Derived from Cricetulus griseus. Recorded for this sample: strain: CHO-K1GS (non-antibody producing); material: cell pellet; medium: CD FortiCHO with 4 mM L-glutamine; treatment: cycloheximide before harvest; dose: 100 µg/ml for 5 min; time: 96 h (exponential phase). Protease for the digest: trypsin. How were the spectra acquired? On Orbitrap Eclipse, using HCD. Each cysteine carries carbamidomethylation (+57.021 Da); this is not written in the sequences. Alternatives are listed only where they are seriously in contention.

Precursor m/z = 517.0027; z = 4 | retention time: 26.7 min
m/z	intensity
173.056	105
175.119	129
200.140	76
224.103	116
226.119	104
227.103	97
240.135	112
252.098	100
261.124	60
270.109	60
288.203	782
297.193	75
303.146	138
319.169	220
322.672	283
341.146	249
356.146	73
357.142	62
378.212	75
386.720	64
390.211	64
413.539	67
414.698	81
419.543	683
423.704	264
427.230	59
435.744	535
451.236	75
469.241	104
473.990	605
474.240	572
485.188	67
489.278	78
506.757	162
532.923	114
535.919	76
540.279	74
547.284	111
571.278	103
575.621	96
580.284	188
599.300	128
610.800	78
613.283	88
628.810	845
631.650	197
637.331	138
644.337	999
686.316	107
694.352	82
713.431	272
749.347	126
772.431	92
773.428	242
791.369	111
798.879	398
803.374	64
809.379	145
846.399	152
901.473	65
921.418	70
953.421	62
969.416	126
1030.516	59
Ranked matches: {"DGPAKPQDPEEEKPGSDLR": 0.99}
Mods: none
Chemical formula: C86H137N25O34
Matched intensity: 72%
Cleavages seen: 14 of 18
Neutral mass: 2063.982 Da
Order not fixed by the main ion series: D1-G2, P6-Q7, G15-D17
Interpreted peaks:
ion	m/z
b2	173.056
y1	175.119
int AK	200.140
b5-18^2	226.119
int PE	227.103
b3-18	252.098
b3	270.109
y2	288.203
int PAK	297.193
y6^2	322.672
b4	341.146
int PEE	356.146
int PGSD	357.142
y7^2	386.720
y11^3	419.543
y8^2	451.236
b5	469.241
y17^4	473.990
y17^4 M+1	474.240
int PEEE	485.188
y9-18^2	506.757
y14^3	532.923
y5	547.284
y10-18^2	571.278
y15^3	575.621
y10^2	580.284
y16^3	599.300
int PEEEK	613.283
y11^2	628.810
y17^3	631.650
int PAKPQD	637.331
y6	644.337
b7	694.352
y7	772.431
b8-18	791.369
y14^2	798.879
b8	809.379
y8	901.473
y9	1030.516